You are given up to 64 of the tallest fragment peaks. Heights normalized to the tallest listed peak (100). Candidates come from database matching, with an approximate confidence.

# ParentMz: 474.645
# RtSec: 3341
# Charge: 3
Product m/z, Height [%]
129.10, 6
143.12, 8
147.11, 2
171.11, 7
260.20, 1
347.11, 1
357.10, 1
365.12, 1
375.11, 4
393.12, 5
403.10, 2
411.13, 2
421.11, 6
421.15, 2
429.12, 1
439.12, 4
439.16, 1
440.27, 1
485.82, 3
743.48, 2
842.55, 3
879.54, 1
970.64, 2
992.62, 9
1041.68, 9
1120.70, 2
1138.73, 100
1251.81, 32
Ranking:
- AVIPAKVVREVLK	confident, 99%
Modifications: none; Theoretical neutral mass: 1420.9130 Da; Intensity explained: 80%; Bond coverage: 8 of 12; Source protein: 3-hydroxy-3-methylglutaryl-coenzyme A reductase (HMGCR, P04035); Observed mass: 1420.913 Da
Fragment assignments: 129.10 [y1-H2O]; 143.12 [a2]; 147.11 [y1]; 171.11 [b2]; 260.20 [y2]; 485.82 [y8++]; 743.48 [y6]; 842.55 [y7]; 970.64 [y8]; 1041.68 [y9]; 1138.73 [y10]; 1251.81 [y11]

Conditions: Organism: Homo sapiens. The analysis was done without digesting the sample with a protease. Instrument of acquisition: Orbitrap Fusion Lumos.